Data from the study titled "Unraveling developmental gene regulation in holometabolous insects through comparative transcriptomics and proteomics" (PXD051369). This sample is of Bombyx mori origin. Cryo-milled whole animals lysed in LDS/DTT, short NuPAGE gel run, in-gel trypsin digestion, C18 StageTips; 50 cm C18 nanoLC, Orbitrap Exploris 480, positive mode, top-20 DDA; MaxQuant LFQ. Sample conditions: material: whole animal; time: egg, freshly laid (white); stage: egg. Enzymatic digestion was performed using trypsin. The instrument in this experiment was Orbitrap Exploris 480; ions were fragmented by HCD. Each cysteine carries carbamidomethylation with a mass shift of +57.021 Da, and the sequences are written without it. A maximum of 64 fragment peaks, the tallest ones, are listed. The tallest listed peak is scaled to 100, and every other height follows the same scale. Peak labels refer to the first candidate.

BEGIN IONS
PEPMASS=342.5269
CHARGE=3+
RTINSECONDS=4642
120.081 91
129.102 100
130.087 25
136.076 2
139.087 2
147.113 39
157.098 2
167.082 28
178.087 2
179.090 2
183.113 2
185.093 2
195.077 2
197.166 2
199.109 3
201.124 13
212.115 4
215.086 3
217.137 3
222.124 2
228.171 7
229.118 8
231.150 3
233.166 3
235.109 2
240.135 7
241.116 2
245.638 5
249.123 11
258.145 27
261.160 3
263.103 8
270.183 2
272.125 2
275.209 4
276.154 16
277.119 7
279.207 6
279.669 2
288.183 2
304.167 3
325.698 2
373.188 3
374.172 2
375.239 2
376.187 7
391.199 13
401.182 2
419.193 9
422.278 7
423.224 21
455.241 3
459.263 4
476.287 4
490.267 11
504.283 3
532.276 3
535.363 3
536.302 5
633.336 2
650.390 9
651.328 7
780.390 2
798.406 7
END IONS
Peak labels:
147.113  y1 +K
276.154  y2 +E
423.224  y3 +F
212.115  y3²⁺
536.302  y4 +L
651.328  y5 +D
798.406  y6 +F
228.171  b2 +VK
375.239  b3 +F
490.267  b4 +D
245.638  b4²⁺
129.102  y1-H2O
130.087  y1-NH3
258.145  y2-H2O
780.390  y6-H2O
391.199  y6-NH3²⁺
455.241  y7-NH3²⁺
201.124  int. DL-CO
229.118  int. DL
233.166  int. LF-CO
235.109  int. FD-CO
249.123  int. FE-CO
261.160  int. LF
263.103  int. FD
277.119  int. FE
376.187  int. FDL
504.283  int. KFDL
120.081  Imm-F
Peptide call: VKFDLFEK
Match probability: 0.99
PTMs: none
Chemical formula: C50H76N10O13
Theoretical neutral mass: 1024.5593 Da
Precursor error: -0.4 ppm
Backbone bonds with an ion: 6 of 7
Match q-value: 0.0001
Precursor neutral mass: 1024.559 Da
Order taken from the database: V1-K2